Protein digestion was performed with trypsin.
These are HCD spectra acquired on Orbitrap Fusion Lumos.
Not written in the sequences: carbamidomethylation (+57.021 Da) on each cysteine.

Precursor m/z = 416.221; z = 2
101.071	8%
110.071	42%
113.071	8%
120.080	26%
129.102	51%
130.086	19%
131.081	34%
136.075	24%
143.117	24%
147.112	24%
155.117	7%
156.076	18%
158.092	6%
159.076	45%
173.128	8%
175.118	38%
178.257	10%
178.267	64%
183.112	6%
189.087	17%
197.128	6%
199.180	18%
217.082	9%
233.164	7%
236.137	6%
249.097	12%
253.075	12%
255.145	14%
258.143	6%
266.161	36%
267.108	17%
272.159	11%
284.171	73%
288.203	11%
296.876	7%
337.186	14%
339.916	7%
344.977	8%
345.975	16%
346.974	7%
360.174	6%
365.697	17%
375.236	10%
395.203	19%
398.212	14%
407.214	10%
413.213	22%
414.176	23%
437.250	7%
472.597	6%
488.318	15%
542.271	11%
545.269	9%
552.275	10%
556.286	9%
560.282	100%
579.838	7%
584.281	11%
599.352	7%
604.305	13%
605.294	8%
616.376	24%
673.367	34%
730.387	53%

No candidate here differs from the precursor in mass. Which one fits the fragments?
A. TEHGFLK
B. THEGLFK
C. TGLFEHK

The answer is C, TGLFEHK.

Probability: 0.99
Assigned peaks: 110.071 immonium H | 120.080 immonium F | 129.102 y1-H2O | 130.086 y1-NH3 | 131.081 a2 | 147.112 y1 | 159.076 b2 | 249.097 int EH-H2O | 266.161 y2-H2O | 267.108 int EH | 272.159 b3 | 284.171 y2 | 337.186 y5++ | 365.697 y6++ | 395.203 y3-H2O | 407.214 precursor-H2O++ | 413.213 y3 | 414.176 int FEH | 542.271 y4-H2O | 560.282 y4 | 673.367 y5 | 730.387 y6